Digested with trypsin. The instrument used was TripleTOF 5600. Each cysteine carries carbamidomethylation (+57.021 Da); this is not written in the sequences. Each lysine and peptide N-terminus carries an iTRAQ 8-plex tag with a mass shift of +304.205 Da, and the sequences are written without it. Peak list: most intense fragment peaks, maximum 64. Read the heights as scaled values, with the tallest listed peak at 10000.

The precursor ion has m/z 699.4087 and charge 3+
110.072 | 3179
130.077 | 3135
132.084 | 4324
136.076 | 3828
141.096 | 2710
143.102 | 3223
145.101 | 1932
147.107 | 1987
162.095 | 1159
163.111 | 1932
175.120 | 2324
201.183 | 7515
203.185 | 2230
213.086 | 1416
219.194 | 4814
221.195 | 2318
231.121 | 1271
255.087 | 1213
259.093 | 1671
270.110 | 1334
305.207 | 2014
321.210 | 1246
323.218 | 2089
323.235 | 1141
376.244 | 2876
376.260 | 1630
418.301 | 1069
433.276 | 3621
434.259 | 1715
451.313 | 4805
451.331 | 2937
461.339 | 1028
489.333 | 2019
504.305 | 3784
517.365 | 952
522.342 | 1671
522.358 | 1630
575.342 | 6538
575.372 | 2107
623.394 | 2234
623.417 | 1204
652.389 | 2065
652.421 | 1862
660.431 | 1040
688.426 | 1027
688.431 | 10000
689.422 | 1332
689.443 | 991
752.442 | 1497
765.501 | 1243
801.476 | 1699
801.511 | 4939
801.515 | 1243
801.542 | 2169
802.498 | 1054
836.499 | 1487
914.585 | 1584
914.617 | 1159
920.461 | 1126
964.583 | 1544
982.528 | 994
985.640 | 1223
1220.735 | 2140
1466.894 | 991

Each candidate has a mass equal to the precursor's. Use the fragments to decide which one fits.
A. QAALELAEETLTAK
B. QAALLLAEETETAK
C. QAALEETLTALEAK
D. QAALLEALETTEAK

Result: B, QAALLLAEETETAK. b and y ion matches: 7 for A, 12 for B, 6 for C and 9 for D.

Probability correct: 99%
Fragment matches:
ion	m/z
y_1	451.313
y_2	522.358
y_3	623.394
y_4	752.442
y_6	982.528
b_1	433.276
b_2	504.305
b_3	575.342
b_4	688.431
b_5	801.515
b_6	914.585
b_7	985.640
a_4	660.431